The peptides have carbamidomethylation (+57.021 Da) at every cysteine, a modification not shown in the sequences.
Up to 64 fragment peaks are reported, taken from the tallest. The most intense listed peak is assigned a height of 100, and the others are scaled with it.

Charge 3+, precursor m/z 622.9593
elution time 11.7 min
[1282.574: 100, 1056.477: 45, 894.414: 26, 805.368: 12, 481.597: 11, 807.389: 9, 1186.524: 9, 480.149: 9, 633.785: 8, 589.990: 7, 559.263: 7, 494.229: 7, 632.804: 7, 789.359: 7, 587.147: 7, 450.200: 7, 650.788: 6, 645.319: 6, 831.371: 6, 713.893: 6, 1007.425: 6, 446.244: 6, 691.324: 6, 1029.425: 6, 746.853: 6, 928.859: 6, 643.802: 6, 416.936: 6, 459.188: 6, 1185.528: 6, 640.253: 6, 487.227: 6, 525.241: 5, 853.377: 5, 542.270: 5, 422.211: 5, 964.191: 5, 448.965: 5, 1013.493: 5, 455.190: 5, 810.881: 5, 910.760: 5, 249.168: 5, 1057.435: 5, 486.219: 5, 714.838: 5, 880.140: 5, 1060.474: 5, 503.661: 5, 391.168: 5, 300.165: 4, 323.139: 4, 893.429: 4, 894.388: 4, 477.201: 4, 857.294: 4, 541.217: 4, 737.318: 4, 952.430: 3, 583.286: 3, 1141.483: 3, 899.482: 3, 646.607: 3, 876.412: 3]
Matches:
- GEAVEVPEYSYTEHTR 90%
Calculated monoisotopic mass: 1865.8432 Da; Precursor error: +6.9 ppm; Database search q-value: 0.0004
Matched peaks: internal-PEYS = 477.201; b5 = 486.219; y4-NH3 = 525.241; y4 = 542.270; y11 2+ = 691.324; y12-H2O 2+ = 746.853; y6-NH3 = 789.359; y13 2+ = 805.368; y8 = 1056.477; y9 = 1185.528; y10 = 1282.574

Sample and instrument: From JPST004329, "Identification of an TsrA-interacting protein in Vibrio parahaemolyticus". Sample details: organism: Vibrio parahaemolyticus; strain: RIMD2210633. The peptides come from proteins digested with trypsin.